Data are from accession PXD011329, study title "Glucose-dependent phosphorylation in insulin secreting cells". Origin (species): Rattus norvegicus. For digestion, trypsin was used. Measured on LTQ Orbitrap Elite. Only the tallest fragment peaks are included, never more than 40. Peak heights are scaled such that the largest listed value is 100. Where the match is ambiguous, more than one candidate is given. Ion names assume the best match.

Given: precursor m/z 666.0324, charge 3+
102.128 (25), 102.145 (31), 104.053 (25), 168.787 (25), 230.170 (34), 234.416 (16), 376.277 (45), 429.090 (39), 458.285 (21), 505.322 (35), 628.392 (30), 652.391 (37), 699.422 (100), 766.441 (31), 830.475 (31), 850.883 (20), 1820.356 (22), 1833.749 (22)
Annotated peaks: 699.42 = b5, 376.28 = y1, 652.39 = y3, 505.32 = y2, 230.17 = tag ion, 766.44 = y4, 830.48 = b6, 628.39 = b4, 104.05 = M immonium, 458.29 = b2
Call: [TMT6plex]-LDVAAMAESLNFEK[TMT6plex]
Assignment confidence: 0.99
Close rivals: none
Precursor error: +0.1 ppm; Matched intensity: 66%; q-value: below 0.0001; Protein: Epithelial splicing regulatory protein 1 (Esrp1, B2RYD2); Protein's organism: Rattus norvegicus; Measured neutral mass: 1995.075 Da; Residues the ladder does not order: L1-D2, V3-A4, A7-L10